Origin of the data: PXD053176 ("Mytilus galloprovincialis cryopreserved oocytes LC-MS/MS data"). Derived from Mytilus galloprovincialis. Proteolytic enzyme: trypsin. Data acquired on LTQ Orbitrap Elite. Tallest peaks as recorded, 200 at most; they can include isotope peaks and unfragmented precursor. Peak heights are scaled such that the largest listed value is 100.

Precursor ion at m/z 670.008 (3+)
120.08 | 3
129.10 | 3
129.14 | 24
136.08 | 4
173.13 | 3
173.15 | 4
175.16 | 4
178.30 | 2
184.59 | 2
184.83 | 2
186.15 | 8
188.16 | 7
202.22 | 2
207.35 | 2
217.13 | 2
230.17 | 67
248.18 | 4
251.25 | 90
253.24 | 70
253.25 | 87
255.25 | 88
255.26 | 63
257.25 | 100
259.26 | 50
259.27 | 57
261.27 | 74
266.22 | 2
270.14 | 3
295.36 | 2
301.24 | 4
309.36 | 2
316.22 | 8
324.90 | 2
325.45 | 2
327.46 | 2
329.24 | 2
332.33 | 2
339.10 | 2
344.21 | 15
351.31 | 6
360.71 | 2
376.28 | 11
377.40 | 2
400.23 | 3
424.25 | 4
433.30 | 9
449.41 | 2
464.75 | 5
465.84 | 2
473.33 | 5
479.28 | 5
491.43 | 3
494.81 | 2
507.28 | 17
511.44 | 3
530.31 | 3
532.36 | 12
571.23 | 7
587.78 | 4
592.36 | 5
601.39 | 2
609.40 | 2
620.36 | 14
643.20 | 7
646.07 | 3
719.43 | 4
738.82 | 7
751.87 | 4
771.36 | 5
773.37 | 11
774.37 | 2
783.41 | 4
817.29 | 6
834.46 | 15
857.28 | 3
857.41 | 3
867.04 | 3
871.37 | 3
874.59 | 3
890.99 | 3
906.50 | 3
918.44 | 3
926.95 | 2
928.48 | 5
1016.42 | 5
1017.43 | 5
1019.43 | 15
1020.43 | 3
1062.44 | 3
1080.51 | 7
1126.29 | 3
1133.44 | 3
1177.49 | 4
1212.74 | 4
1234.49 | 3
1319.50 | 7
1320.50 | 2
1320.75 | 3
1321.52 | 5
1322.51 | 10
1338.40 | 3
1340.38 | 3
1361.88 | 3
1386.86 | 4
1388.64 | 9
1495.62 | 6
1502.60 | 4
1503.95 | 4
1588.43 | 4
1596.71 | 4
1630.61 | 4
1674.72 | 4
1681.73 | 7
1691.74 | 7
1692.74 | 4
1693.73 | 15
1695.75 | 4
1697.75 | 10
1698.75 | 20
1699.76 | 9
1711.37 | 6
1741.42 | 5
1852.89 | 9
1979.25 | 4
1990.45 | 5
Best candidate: (tmt)-NYLVDMDSTADVGK(tmt) with a sodium ion in place of a proton (+21.982 Da); the site is not settled (confidence 40%)
Neutral mass: 2007.002 Da
Annotated peaks:
230.17 cleaved tag
129.14 tag reporter
507.28 b2
834.46 b5
344.21 b1
620.36 b3
532.36 y3
376.28 y1
1388.64 y11
433.30 y2
316.22 a1
1080.51 b7
464.75 y7^2
592.36 a3
479.28 a2
928.48 y7
719.43 b4
587.78 y9^2
136.08 Imm-Y